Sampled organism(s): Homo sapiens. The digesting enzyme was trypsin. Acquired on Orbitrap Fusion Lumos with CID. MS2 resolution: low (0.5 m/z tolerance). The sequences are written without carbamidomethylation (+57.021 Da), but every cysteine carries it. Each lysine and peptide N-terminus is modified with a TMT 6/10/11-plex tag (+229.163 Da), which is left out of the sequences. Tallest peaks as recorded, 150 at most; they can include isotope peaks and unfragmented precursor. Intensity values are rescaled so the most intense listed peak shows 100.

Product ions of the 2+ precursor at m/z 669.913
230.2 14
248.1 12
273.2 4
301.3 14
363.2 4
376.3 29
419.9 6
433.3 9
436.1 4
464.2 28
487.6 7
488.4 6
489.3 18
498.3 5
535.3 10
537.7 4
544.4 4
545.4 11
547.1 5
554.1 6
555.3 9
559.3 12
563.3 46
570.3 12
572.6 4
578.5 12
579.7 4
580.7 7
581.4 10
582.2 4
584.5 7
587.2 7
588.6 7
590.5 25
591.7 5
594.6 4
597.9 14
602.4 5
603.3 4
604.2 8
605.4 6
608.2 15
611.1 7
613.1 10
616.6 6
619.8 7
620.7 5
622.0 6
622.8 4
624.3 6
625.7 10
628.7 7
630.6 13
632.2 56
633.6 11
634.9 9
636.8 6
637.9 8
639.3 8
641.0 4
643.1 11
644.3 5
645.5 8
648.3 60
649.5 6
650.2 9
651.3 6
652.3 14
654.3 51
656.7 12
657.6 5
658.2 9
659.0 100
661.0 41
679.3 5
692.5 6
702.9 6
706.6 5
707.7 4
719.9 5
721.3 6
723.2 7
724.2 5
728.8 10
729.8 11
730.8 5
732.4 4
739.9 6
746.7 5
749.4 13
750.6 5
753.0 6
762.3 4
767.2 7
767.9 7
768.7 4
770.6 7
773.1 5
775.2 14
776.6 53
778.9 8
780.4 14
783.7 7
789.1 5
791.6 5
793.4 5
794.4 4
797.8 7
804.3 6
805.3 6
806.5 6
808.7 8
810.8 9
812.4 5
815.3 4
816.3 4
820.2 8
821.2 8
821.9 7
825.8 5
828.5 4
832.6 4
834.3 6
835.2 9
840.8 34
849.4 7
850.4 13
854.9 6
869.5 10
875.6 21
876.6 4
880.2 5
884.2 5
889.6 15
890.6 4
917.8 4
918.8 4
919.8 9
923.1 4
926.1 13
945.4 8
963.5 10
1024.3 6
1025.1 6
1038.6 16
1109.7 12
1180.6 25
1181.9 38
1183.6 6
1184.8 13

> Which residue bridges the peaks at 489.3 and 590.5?
The peaks are 101.2 apart, matching threonine (T) with residue mass 101.0.

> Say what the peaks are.
273.2 -> a1; 301.3 -> b1; 376.3 -> y1; 464.2 -> b2; 489.3 -> y2; 535.3 -> a3; 563.3 -> b3; 590.5 -> y3; 591.7 -> y3 M+1; 661.0 -> parent-H2O²⁺; 749.4 -> b4; 776.6 -> y4; 850.4 -> b5; 875.6 -> y5; 876.6 -> y5 M+1; 963.5 -> b6; 1038.6 -> y6

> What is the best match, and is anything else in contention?
AYVWTLK
Estimated confidence: near certain